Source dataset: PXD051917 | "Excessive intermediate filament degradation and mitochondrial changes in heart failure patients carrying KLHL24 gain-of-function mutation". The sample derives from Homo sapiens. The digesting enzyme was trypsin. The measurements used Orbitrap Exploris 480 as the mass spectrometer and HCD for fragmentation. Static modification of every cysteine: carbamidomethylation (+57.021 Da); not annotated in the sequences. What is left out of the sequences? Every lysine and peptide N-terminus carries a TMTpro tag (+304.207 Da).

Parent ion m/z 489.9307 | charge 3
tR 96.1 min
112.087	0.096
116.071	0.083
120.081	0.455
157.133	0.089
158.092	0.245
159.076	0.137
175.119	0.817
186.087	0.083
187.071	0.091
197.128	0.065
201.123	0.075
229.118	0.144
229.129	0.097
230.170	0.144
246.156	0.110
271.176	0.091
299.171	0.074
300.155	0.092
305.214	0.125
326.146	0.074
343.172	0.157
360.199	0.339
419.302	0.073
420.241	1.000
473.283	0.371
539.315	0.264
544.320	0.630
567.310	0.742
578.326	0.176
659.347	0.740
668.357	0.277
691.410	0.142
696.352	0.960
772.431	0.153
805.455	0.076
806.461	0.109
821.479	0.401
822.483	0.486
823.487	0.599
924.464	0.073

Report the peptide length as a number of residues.
Length: 10 residues.

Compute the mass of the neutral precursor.
With 1.00728 as the proton mass, (m/z − 1.00728) × 3 = 1466.770 Da.

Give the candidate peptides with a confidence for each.
DFELN[Deamidated]ALNAR, 99%

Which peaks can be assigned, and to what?
112.09	immonium R-NH3
120.08	immonium F
158.09	y1-NH3
159.08	N[Deamidated]A-CO internal
175.12	y1
186.09	NA internal
187.07	N[Deamidated]A internal
201.12	LN[Deamidated]-CO internal
229.12	LN[Deamidated] internal
229.13	y2-NH3
246.16	y2
299.17	ALN internal
300.16	LN[Deamidated]A internal
305.21	tag ion
343.17	y3-NH3
360.20	y3
420.24	b1
473.28	y4
539.32	a2
544.32	y5
567.31	b2
659.35	y6
668.36	a3
696.35	b3
772.43	y7
924.46	b5

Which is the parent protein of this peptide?
Myosin-7 (MYH7, P12883), residues 1084 to 1093.

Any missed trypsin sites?
No missed sites.

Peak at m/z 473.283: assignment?
m/z 473.283 represents y4, namely the last 4 residues (LNAR), charge 1+.